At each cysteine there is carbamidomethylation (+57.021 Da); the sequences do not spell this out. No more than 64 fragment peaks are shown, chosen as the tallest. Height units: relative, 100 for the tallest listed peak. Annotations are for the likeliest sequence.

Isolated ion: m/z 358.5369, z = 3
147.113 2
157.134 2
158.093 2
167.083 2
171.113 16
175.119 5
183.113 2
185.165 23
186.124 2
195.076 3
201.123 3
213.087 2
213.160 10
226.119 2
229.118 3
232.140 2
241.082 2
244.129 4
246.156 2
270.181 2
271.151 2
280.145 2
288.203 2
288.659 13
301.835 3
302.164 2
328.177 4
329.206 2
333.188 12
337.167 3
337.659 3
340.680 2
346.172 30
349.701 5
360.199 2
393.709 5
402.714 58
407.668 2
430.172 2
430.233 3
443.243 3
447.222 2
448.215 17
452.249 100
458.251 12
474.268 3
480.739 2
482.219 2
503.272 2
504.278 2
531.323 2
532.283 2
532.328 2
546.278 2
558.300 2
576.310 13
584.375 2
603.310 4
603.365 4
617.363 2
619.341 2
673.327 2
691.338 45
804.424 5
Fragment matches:
mz,ion
175.119,y1
232.140,y2
333.188,y3
448.215,y4
576.310,y5
288.659,y5++
691.338,y6
346.172,y6++
804.424,y7
402.714,y7++
452.249,y8++
301.835,y8+++
171.113,b2
270.181,b3
158.093,y1-NH3
558.300,y5-H2O
280.145,y5-NH3++
673.327,y6-H2O
337.167,y6-H2O++
337.659,y6-NH3++
393.709,y7-H2O++
443.243,y8-H2O++
185.165,int. LV-CO
201.123,int. ID-CO
213.160,int. LV
229.118,int. ID
244.129,int. DK
Match: GLVIDKDTGR
Est. probability: 99%
Modified residues: none; Formula: C45H80N14O16; Bond coverage: 8 of 9; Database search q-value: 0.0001; Protein match: AP2 domain transcription factor AP2XI-2 (AP2XI2, A0A125YJB8); Residues the ladder does not order: G1-L2

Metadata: Sample: Toxoplasma gondii ME49. The protease used was trypsin.